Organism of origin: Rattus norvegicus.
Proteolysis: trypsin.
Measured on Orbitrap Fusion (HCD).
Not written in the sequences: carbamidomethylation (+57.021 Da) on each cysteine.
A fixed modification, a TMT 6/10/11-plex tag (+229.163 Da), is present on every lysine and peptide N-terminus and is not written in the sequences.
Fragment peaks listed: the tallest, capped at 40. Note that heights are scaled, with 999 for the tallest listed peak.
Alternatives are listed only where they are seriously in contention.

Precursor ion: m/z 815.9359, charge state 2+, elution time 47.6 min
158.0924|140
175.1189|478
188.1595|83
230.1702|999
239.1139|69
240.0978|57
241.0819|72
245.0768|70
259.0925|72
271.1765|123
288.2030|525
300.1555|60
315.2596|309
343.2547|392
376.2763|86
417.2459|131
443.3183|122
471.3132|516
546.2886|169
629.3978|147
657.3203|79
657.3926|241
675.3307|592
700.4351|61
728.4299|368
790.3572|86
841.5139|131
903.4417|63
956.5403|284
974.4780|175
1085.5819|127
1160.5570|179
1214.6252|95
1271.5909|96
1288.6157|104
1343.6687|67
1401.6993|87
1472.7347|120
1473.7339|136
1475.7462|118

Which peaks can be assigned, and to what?
ion	m/z
y1	175.1189
y2	288.2030
y3	417.2459
y4	546.2886
y5	675.3307
y6	790.3572
y7	903.4417
y8	974.4780
y9	1160.5570
y10	1288.6157
b1	343.2547
b2	471.3132
b3	657.3926
b4	728.4299
b5	841.5139
b6	956.5403
b7	1085.5819
b8	1214.6252
b9	1343.6687
y1-NH3	158.0924
y2-NH3	271.1765
y5-H2O	657.3203
y10-NH3	1271.5909
a1	315.2596
a2	443.3183
a3	629.3978
a4	700.4351
internal EE-H2O	241.0819
internal DE	245.0768
internal EE	259.0925
internal AID	300.1555
whole tag	230.1702

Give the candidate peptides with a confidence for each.
LQWAIDEEELR (confidence 0.99)

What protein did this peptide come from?
PH and SEC7 domain-containing protein 1 (Psd, Q9ESQ7), residues 333 to 343 (other genes whose proteins hold it: 1).

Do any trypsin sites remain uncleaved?
None were missed.

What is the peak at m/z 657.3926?
m/z 657.3926 is b3: the first 3 residues (LQW), charge 1+.

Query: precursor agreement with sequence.
The calculated m/z is 815.9355, so the error is +0.4 ppm.